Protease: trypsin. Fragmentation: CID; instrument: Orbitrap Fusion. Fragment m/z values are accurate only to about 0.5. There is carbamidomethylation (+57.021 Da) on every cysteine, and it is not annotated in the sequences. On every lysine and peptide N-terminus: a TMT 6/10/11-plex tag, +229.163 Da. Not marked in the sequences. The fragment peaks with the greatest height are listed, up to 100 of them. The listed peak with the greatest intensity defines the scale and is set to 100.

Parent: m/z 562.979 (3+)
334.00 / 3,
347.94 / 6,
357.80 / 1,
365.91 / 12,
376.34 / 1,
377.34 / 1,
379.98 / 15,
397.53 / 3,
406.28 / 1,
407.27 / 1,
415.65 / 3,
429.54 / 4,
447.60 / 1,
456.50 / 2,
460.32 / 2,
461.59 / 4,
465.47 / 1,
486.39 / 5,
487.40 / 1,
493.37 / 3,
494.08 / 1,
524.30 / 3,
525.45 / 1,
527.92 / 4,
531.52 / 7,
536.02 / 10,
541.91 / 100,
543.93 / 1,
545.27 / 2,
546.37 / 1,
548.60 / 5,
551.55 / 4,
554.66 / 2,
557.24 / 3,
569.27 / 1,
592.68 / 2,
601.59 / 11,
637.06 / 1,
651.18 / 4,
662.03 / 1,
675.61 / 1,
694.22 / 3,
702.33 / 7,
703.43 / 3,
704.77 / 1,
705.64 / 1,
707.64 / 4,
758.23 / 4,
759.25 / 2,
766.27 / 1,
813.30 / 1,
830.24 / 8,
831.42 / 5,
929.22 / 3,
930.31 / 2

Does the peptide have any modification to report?
Yep: oxidation on M1.

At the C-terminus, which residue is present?
R, arginine.

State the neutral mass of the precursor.
1685.915 Da [(m/z − 1.00728) × 3].

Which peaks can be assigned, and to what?
486.39 → y4
702.33 → y6
830.24 → y7
415.65 → y7^2
524.30 → b2
758.23 → b4
379.98 → b4^2
493.37 → b6^2
601.59 → b8^2
487.40 → y4 iso1
525.45 → b2 iso1
703.43 → y6 iso1
759.25 → b4 iso1
831.42 → y7 iso1

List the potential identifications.
M[+15.9949]FPHVQTDVLVR
Conf.: high, 99%